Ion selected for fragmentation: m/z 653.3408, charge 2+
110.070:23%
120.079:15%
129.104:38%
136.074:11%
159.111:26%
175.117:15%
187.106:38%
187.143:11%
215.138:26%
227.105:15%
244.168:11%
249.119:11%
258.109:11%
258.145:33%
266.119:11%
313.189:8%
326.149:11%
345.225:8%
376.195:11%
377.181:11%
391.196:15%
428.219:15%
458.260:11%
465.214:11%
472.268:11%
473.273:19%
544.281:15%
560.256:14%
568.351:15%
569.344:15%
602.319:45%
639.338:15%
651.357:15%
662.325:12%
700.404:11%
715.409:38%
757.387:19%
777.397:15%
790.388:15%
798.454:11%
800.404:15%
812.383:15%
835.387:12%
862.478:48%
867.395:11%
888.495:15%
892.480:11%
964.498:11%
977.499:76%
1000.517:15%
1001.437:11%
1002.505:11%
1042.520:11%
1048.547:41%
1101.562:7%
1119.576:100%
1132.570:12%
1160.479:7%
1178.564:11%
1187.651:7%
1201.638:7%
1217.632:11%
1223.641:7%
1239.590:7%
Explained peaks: 120.079 = immonium F; 159.111 = a2; 175.117 = y1; 187.106 = b2; 258.109 = internal EQ; 258.145 = b3; 345.225 = y3; 602.319 = y5; 715.409 = y6; 862.478 = y7; 977.499 = y8; 1048.547 = y9; 1101.562 = y10-H2O; 1119.576 = y10; 1201.638 = y11-NH3
Assignment: SVAADFLEQGIR, 0.99
Elemental formula: C57H92N16O19
Neutral mass: 1304.667 Da

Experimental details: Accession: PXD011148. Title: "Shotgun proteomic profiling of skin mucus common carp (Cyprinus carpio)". The sample derives from Cyprinus carpio. Experimental condition: material: skin mucus; treatment: Ichthyophthirius multifiliis exposure by cohabitation; time: 9 days post-exposure; group: exposed 9 days. Peptides were generated by digestion with trypsin. The instrument used was TripleTOF 5600.